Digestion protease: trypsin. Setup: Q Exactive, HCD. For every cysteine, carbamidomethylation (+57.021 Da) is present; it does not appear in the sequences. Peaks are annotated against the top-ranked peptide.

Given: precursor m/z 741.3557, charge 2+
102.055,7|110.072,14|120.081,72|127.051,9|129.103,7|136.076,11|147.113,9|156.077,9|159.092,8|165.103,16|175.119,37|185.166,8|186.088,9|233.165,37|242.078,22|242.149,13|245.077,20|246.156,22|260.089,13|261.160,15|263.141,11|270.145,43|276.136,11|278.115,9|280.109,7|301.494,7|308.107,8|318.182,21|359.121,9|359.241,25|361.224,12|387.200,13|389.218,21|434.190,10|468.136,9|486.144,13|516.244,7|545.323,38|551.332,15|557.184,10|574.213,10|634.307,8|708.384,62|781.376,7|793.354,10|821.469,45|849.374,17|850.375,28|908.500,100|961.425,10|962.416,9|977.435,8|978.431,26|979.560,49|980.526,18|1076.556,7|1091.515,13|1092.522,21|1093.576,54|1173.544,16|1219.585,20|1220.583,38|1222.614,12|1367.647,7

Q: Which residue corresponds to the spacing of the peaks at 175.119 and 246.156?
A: It works out to 71.037, which fits alanine (A) (residue mass 71.037).

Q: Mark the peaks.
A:
m/z 175.119: y1 +R
m/z 246.156: y2 +A
m/z 359.241: y3 +L
m/z 545.323: y4 +W
m/z 708.384: y5 +Y
m/z 821.469: y6 +L
m/z 908.500: y7 +S
m/z 1093.576: y9 +NA
m/z 1222.614: y10 +E
m/z 260.089: b3 +GSD
m/z 574.213: b6 +ENA
m/z 1076.556: y9-NH3
m/z 127.051: b2-H2O
m/z 242.078: b3-H2O
m/z 486.144: b5-NH3
m/z 557.184: b6-NH3
m/z 359.121: int DEN
m/z 102.055: immonium E
m/z 136.076: immonium Y
m/z 159.092: immonium W

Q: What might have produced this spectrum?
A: GSDENASLYWLAR
Assignment confidence: 0.99

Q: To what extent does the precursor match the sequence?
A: Calculated m/z 741.3546 implies an error of +1.5 ppm.